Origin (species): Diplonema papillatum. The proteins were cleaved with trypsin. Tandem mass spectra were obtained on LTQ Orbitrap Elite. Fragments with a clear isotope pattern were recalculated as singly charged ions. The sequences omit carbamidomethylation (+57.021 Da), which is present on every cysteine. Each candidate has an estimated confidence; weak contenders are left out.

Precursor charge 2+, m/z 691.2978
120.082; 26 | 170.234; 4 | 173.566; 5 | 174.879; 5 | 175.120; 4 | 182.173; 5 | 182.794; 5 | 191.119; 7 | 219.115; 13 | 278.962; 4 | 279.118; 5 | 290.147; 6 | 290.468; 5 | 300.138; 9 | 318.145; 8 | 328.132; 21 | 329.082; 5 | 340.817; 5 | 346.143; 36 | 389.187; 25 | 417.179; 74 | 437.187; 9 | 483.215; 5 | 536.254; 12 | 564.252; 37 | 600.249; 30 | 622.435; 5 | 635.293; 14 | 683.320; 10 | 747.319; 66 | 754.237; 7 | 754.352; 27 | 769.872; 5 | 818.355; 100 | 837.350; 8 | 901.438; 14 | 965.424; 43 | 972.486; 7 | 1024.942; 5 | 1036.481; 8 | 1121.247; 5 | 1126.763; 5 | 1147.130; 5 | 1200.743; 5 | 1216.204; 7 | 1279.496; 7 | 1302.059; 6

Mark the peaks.
120.082 imm F | 175.120 y1 | 191.119 int. FA-CO | 219.115 int. FA | 290.147 y2 | 318.145 a3 | 328.132 b3-H2O | 346.143 b3 | 389.187 a4 | 417.179 b4 | 437.187 y3 | 483.215 y7++ | 536.254 a5 | 564.252 b5 | 600.249 y4 | 635.293 b6 | 683.320 y5-CH4SO | 747.319 y5 | 818.355 y6 | 965.424 y7

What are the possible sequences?
(pyro)-QSFAFAFYM(ox)DR
Chance of being right: 0.99

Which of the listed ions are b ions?
b3, b4, b5 and b6.